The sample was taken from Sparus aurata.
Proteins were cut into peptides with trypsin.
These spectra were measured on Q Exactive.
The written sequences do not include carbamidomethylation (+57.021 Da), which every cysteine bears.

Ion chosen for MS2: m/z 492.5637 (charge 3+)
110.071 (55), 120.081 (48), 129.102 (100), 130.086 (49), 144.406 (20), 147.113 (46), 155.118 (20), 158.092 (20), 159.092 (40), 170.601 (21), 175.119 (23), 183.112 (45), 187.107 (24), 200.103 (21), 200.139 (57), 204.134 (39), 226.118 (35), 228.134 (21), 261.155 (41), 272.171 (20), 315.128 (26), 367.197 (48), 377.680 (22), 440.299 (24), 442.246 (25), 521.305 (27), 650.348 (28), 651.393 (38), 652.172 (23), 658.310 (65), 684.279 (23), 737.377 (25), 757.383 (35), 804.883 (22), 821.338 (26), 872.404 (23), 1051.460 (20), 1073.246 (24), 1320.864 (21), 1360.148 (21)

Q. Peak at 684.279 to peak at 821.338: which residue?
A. Gap: 137.059 | Match: histidine (H) | Residue mass: 137.059

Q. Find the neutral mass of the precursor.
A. From (m/z − 1.00728) × 3 we get 1474.669 Da.

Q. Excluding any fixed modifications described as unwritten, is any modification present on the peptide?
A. None.

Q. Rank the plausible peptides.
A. NLEGQLHSDDYGK
Assignment confidence: confident

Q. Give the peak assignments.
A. 129.10 [y1-H2O+], 200.14 [a2+], 110.07 [imm(H)], 130.09 [y1-NH3+], 367.20 [y3+], 147.11 [y1+], 204.13 [y2+], 821.34 [y7+], 315.13 [int EGQ], 187.11 [y2-NH3+], 684.28 [y6+], 228.13 [b2+]